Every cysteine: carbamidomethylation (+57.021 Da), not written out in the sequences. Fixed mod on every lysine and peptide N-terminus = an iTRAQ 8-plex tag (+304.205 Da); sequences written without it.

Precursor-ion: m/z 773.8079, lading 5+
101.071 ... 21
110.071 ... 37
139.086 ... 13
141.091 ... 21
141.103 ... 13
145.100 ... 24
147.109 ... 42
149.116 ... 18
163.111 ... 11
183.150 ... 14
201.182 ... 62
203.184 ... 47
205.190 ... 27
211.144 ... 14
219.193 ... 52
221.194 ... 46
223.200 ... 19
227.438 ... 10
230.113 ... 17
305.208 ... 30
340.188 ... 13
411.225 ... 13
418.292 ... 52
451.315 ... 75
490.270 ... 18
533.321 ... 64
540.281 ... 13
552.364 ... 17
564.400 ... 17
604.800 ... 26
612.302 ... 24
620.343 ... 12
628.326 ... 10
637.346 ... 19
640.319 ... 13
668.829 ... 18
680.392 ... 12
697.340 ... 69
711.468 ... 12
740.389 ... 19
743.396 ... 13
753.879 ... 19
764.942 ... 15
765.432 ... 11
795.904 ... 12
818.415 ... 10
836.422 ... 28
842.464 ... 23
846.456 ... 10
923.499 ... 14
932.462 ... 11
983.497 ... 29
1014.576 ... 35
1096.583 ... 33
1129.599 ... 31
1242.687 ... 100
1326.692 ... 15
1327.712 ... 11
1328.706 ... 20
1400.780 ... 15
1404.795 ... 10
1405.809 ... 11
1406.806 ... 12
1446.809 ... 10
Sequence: HTHVQDGEAGGITQQIGATNVPLEAINEQTK
Chance of being right: 0.90
Precursor error: -5.1 ppm
Bonds covered: 12 of 30
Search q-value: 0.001
Source protein: Eukaryotic translation initiation factor 5B (EIF5B, A0A452GAM7)
Protein positions: 653-683
Measured neutral mass: 3864.003 Da
Order taken from the database: H1-G7, I16-V21, P22-I26, N27-Q29
Fragment matches: y(1)+ (451.315), y(2)+ (552.364), y(5)+ (923.499), y(10)+ (1446.809), y(18)++ (1129.599), b(7)++ (540.281), b(8)++ (604.800), b(9)++ (640.319), b(10)++ (668.829), b(11)++ (697.340), b(12)++ (753.879), b(15)++ (932.462), int(GAT) (230.113), int(PLE) (340.188), int(PLEA) (411.225), imm(Q) (101.071), imm(H) (110.071)

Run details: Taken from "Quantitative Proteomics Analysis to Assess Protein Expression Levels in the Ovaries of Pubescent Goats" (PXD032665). The origin of the sample is Capra hircus. The sample: strain: Anhui white goat; material: ovary; itraq mix: prepubertal and pubertal ovaries. Digestion was done with trypsin. Mass spectrometer used: Q Exactive HF.